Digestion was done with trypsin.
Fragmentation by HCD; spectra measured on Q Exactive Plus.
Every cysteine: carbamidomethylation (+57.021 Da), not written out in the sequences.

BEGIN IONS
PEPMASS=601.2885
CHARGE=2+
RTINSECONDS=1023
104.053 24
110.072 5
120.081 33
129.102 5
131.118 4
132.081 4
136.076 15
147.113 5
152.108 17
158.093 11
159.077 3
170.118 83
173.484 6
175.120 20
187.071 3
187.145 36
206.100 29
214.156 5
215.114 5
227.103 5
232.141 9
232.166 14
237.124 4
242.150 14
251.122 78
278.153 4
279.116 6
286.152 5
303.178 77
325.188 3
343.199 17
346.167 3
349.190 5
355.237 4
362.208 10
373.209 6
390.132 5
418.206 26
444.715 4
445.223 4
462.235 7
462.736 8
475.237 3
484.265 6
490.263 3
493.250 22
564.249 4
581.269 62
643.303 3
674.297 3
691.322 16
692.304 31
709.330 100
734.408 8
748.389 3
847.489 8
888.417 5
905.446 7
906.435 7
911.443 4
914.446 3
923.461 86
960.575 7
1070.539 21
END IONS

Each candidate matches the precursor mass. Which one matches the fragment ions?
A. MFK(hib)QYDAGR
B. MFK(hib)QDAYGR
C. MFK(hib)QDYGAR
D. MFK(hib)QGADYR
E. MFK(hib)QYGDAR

The answer is MFK(hib)QYDAGR, option A. How many b and y ions match? 11 for A, 9 for B, 9 for C, 8 for D and 9 for E.

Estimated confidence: 90%
Identified fragments: 175.120 (y1), 232.141 (y2), 303.178 (y3), 418.206 (y4), 581.269 (y5), 709.330 (y6), 923.461 (y7), 462.235 (y7 2+), 1070.539 (y8), 279.116 (b2), 493.250 (b3), 158.093 (y1-NH3), 215.114 (y2-NH3), 286.152 (y3-NH3), 564.249 (y5-NH3), 691.322 (y6-H2O), 692.304 (y6-NH3), 346.167 (y6-H2O 2+), 905.446 (y7-H2O), 906.435 (y7-NH3), 475.237 (b3-H2O), 251.122 (a2), 159.077 (DA-CO internal), 187.071 (DA internal), 343.199 (K(hib)Q internal), 362.208 (FK(hib) internal), 104.053 (imm. M), 120.081 (imm. F), 136.076 (imm. Y)